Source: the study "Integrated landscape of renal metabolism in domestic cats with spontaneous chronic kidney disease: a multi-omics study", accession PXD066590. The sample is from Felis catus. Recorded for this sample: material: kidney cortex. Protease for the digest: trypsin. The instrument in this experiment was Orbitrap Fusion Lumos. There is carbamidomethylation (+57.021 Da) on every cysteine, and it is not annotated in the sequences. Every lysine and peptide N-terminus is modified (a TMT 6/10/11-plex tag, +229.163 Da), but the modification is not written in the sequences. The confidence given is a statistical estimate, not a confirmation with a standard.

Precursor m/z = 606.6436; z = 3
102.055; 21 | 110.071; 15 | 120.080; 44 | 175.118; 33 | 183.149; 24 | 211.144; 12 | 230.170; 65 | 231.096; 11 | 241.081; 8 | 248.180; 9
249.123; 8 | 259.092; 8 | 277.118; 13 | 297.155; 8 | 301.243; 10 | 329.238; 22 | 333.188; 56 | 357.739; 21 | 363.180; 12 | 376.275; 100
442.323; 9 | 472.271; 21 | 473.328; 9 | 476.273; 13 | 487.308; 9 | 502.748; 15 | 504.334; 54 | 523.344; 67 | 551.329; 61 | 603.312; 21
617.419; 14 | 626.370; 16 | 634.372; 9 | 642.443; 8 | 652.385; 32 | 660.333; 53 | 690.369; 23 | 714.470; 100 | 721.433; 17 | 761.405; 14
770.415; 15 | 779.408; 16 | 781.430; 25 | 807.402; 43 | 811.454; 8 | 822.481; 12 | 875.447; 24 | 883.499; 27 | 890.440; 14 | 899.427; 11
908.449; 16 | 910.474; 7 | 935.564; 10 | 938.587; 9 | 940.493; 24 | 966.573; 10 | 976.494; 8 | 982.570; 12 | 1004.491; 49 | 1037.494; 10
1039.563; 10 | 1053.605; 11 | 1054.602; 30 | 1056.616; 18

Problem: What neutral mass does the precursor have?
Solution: Mass (neutral) 1816.909 Da, computed as (m/z − 1.00728) × 3.

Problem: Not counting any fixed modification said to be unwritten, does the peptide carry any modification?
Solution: No reportable modification.

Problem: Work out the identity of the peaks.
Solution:
ion	m/z
y1 +K	376.275
y2 +F	523.344
y3 +E	652.385
y4 +E	781.430
y5 +E	910.474
b2 +QN	472.271
b3 +M	603.312
b4 +G	660.333
b5 +F	807.402
b6 +T	908.449
b7 +E	1037.494
y3-H2O	634.372
b6-H2O	890.440
a5	779.408
E immonium	102.055
F immonium	120.080
cleaved tag	230.170

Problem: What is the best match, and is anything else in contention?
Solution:
#1 QNMGFTEEEFK (0.99)

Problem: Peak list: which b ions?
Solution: b2, b3, b4, b5, b6 and b7.

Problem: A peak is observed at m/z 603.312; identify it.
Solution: mz=603.312; ion=b3; description=the first 3 residues (QNM), charge 1+